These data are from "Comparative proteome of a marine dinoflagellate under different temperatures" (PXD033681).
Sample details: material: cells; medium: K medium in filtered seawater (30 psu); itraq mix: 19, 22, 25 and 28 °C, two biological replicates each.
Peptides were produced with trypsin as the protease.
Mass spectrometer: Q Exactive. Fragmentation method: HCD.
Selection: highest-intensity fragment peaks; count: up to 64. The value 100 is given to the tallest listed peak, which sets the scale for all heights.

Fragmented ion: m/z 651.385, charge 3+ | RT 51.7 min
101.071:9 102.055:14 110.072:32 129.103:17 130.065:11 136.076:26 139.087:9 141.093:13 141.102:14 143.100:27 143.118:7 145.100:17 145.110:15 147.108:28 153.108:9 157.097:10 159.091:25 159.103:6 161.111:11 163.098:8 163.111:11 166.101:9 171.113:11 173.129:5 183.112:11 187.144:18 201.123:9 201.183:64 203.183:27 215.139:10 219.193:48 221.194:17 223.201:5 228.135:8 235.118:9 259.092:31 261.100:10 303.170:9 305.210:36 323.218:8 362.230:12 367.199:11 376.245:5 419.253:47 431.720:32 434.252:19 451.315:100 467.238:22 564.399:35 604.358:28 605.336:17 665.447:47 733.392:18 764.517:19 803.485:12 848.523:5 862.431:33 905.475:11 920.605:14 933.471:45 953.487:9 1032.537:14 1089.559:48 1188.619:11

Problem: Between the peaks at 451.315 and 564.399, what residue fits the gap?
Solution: That is a gap of 113.084, so it matches leucine or isoleucine (L/I) (residue mass 113.084).

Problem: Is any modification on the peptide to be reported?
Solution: Yes. Reportable: an iTRAQ 8-plex tag on the N-terminus and an iTRAQ 8-plex tag on K12.

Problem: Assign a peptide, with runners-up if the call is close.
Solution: [+304.2054]-NWQEAVGVVTLK[+304.2054] (0.99)

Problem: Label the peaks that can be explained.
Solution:
  101.071 immonium Q
  102.055 immonium E
  159.091 immonium W
  228.135 int. AVG
  305.210 tag ion
  419.253 b1
  451.315 y1
  564.399 y2
  605.336 b2
  665.447 y3
  733.392 b3
  764.517 y4
  862.431 b4
  905.475 a5
  920.605 y6
  933.471 b5
  1032.537 b6
  1089.559 b7
  1188.619 b8

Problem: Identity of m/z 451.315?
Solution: The ion observed at m/z 451.315 is y1. It represents the last residue (K), charge 1+.

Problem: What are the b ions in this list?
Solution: b1, b2, b3, b4, b5, b6, b7 and b8.

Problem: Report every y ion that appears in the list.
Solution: y1, y2, y3, y4 and y6.